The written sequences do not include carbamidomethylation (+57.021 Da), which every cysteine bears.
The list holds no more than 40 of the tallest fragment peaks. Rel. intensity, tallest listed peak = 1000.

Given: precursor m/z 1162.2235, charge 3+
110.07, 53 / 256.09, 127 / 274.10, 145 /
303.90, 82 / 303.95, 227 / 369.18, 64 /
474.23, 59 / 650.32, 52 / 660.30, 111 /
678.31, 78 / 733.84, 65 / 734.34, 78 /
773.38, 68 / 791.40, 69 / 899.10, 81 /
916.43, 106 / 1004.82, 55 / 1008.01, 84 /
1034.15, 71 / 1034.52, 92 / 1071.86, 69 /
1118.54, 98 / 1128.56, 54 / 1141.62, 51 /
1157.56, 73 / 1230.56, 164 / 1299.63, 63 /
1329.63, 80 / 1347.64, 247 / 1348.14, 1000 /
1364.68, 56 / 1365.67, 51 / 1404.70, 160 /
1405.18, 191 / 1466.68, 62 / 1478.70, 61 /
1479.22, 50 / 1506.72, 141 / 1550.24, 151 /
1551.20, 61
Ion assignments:
916.43: y7
1230.56: y10 +GQE
1329.63: y11 +V
1466.68: y12 +H
733.84: y12^2
1347.64: y23^2
274.10: b3 +DAS
474.23: b5 +LS
678.31: b7 +GF
791.40: b8 +L
256.09: b3-H2O
369.18: b4-H2O
660.30: b7-H2O
773.38: b8-H2O
650.32: a7
110.07: H immonium
734.34: y12^2 13C
Top hit: DASLSGFLPSFQHFATQAIHVGQEPEQWNSR - 90%
Theoretical neutral mass: 3483.6596 Da; Intensity explained: 35%; Cleavages seen: 8 of 30; Species: Mus musculus; Order taken from the database: D1-S3, L4-S5, G6-F7, P9-I19, G22-E24, P25-R31

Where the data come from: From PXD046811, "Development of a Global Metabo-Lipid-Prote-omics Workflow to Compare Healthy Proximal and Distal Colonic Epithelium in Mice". The sample was taken from Mus musculus. The sample: genotype: wild type; health: healthy. The peptides result from digestion with trypsin. How were the spectra acquired? On Q Exactive HF-X, using HCD.